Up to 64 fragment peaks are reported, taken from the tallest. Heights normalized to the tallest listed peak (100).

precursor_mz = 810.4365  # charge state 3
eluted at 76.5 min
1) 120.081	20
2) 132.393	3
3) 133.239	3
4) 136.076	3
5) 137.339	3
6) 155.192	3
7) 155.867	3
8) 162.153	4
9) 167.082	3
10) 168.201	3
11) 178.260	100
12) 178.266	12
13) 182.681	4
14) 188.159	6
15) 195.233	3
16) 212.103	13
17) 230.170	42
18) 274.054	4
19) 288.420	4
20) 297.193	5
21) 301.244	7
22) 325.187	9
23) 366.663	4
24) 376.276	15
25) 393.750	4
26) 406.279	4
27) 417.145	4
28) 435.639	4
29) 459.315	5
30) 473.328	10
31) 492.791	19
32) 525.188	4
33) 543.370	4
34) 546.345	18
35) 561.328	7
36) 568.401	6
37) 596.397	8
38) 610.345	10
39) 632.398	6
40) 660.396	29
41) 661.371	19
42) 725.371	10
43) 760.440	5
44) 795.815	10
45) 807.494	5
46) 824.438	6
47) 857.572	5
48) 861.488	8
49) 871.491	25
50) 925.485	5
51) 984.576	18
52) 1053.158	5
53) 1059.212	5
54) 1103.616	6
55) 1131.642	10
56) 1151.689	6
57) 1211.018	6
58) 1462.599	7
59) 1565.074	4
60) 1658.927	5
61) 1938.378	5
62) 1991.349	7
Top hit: (tmt)-LM(ox)AVPNLFMLETVDSM(ox)K(tmt)
Confidence: 99%
Modified residues: a TMT 6/10/11-plex tag on the N-terminus, oxidation on M2, oxidation on M16 and a TMT 6/10/11-plex tag on K17
Chemical formula: C102[13C]8H183N21[15N]2O31S3
Mass error: +2.3 ppm
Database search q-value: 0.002
Observed mass: 2428.288 Da
Identified fragments: 120.081 [immonium F]; 230.170 [tag ion]; 325.187 [internal PNL]; 376.276 [y1]; 459.315 [y2-CH4SO]; 546.345 [y3-CH4SO]; 561.328 [b3]; 596.397 [b4-CH4SO]; 610.345 [y3]; 632.398 [a4]; 660.396 [b4]; 661.371 [y4-CH4SO]; 725.371 [y4]; 760.440 [y5-CH4SO]; 807.494 [b6-CH4SO]; 824.438 [y5]; 861.488 [y6-CH4SO]; 871.491 [b6]; 925.485 [y6]; 984.576 [b7]; 1103.616 [y8-CH4SO]; 1131.642 [b8]

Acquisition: Source species: Cricetulus griseus. The study compares the proteomes of antibody-producing Chinese hamster lung (CHL-YN) cells, antibody-producing CHO-K1 cells and Chinese hamster lung tissue. The aim is to find which features of the fast-growing CHL-YN host come from the tissue and which are unique to the cell line. Biological triplicates of each group were TMT10plex-labelled, pooled and fractionated into 24 fractions, so each run holds all groups. Experimental condition: tmt channels: CHO-K1-IgG cells, CHL-YN-IgG cells, lung tissue (triplicates); fraction: 23. Proteolytic enzyme: trypsin. Spectra were acquired by HCD fragmentation; the instrument was Orbitrap Fusion Lumos.